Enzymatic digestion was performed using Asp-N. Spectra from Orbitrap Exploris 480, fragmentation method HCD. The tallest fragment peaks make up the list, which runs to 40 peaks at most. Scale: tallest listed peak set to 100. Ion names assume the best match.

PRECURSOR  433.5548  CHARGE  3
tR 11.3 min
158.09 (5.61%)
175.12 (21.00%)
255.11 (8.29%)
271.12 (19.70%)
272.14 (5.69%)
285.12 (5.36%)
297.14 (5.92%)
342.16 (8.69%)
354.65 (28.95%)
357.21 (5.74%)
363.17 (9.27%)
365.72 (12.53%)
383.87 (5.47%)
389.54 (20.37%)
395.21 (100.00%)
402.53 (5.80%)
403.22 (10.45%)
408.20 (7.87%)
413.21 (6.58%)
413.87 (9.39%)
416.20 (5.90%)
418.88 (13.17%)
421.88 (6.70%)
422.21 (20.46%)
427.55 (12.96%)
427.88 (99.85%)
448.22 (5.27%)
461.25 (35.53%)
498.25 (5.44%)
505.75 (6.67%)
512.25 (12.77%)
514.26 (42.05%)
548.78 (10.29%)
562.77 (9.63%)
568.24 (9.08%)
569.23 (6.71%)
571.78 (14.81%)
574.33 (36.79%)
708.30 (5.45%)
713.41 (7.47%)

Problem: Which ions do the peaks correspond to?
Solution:
175.12: y1 +R
461.25: y4 +GQT
574.33: y5 +I
365.72: y6(2+) +R
514.26: y8(2+) +C(cam)H
395.21: y9(3+) +R
272.14: b2 +DR
569.23: b4 +C(cam)H
285.12: b4(2+)
363.17: b5(2+) +R
448.22: b7(2+) +IG
512.25: b8(2+) +Q
562.77: b9(2+) +T
158.09: y1-17
713.41: y6-17
357.21: y6-17(2+)
505.75: y8-17(2+)
255.11: b2-17
708.30: b5-17
354.65: b5-17(2+)
427.55: prec-18(3+)
427.88: prec-17(3+)

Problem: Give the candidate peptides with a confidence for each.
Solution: DRC(cam)HRIGQTR, probability 99%